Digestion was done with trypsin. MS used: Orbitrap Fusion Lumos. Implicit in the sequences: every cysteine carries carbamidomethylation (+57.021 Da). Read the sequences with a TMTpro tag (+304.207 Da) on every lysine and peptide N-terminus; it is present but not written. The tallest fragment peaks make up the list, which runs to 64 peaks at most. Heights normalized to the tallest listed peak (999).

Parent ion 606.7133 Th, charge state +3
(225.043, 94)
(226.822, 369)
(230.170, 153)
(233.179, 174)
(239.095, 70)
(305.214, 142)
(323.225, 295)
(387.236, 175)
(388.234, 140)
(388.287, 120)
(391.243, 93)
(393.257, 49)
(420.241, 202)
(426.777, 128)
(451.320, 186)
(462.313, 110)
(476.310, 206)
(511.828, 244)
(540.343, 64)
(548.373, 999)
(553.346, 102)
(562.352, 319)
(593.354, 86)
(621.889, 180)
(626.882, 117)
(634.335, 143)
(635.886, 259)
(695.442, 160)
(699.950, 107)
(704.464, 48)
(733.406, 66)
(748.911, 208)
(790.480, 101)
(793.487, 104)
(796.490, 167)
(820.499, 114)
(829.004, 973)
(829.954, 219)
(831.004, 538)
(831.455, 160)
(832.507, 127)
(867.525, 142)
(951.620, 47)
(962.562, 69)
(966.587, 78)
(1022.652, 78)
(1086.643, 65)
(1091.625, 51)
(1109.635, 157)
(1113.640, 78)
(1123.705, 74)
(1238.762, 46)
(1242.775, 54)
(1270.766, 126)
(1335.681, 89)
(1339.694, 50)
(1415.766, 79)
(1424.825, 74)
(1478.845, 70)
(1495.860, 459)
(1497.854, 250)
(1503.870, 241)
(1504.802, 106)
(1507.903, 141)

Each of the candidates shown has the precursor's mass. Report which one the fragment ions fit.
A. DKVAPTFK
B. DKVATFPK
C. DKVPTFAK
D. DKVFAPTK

The answer is B.

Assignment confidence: 99%
Fragment annotation: {"y1": 451.32, "y2": 548.37, "y3": 695.44, "y4": 796.49, "y5": 867.53, "y6": 966.59, "y7^2+": 699.95, "b1": 420.24, "b2^2+": 426.78, "b3": 951.62, "b3^2+": 476.31, "b4": 1022.65, "b4^2+": 511.83, "b5": 1123.71, "b5^2+": 562.35, "b6": 1270.77, "b6^2+": 635.89, "b5-H2O^2+": 553.35, "b6-H2O^2+": 626.88, "a6": 1242.78, "KVAT internal": 704.46, "whole tag": 305.21}